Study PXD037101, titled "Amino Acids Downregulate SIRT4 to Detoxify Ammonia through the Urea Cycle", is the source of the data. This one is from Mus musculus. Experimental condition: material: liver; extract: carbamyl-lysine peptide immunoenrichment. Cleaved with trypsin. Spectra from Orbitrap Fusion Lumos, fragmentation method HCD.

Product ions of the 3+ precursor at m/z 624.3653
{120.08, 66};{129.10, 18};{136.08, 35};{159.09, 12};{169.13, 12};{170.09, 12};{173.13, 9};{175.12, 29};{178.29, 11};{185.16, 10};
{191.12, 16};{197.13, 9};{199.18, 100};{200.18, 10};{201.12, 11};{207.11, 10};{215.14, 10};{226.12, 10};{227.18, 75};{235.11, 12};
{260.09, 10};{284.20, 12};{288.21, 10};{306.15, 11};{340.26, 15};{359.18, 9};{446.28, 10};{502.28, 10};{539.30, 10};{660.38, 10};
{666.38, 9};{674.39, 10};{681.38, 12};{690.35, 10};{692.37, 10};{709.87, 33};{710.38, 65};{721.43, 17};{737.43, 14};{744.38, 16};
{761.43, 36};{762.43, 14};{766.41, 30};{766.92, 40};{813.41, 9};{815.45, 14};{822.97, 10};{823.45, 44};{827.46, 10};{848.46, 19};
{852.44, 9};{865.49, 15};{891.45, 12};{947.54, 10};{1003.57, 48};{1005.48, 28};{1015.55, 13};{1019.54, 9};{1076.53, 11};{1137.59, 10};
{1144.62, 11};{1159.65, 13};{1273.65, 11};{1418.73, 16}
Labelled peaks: 175.12 is y1 | 199.18 is a2 | 227.18 is b2 | 284.20 is LIG internal | 288.21 is y2 | 340.26 is b3 | 502.28 is y8^2+ | 674.39 is y5 | 681.38 is y12^2+ | 709.87 is y13^2+ | 761.43 is y6 | 766.41 is y14^2+ | 822.97 is y15^2+ | 1003.57 is y8 | 1159.65 is y10 | 1418.73 is y13
Proposed peptide: LLLIGDSGVGK[+57.0215]SC[+57.0215]LLLR
Certainty: 75%